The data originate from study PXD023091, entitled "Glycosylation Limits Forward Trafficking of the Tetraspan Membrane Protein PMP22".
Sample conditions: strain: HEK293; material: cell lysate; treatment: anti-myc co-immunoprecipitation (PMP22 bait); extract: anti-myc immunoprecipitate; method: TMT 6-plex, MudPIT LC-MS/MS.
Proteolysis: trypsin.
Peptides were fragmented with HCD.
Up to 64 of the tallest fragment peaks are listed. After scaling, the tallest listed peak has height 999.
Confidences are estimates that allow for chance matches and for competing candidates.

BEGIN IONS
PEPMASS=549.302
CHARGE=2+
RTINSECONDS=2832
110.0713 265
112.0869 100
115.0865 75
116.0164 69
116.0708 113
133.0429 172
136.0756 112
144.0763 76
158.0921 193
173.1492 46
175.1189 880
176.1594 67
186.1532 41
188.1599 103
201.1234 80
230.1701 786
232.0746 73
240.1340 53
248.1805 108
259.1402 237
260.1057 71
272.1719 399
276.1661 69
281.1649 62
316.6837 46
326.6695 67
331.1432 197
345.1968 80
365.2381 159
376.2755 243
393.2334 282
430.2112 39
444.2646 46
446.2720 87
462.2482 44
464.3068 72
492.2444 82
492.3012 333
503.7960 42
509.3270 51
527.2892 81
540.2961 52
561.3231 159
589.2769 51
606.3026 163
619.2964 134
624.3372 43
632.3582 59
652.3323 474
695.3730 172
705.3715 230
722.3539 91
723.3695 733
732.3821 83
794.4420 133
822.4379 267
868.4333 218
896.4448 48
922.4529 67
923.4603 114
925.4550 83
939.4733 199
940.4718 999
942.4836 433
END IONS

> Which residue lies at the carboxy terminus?
It is arginine (R).

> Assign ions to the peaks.
112.09 = R-NH3 immonium, 133.04 = C(cam) immonium, 136.08 = Y immonium, 158.09 = y1-NH3, 175.12 = y1, 230.17 = intact tag, 259.14 = y2-NH3, 276.17 = y2, 331.14 = VC(+57.02)A internal, 365.24 = a1, 393.23 = b1, 430.21 = VC(+57.02)AV internal, 446.27 = y4, 464.31 = a2, 492.30 = b2, 540.30 = p-H2O^2+, 589.28 = y5-NH3, 606.30 = y5, 624.34 = a3, 652.33 = b3, 695.37 = a4, 705.37 = y6, 723.37 = b4, 794.44 = a5, 822.44 = b5

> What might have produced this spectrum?
(+229.16)-YVC(+57.02)AVTR 99%

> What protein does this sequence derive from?
Nitric oxide synthase-interacting protein (NOSIP, Q9Y314), residues 221 to 227.

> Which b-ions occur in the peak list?
b1, b2, b3, b4 and b5.

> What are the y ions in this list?
y1, y2, y4, y5 and y6.

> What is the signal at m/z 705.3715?
The peak at m/z 705.3715 comes from y6, that is, the last 6 residues (VCAVTR), charge 1+.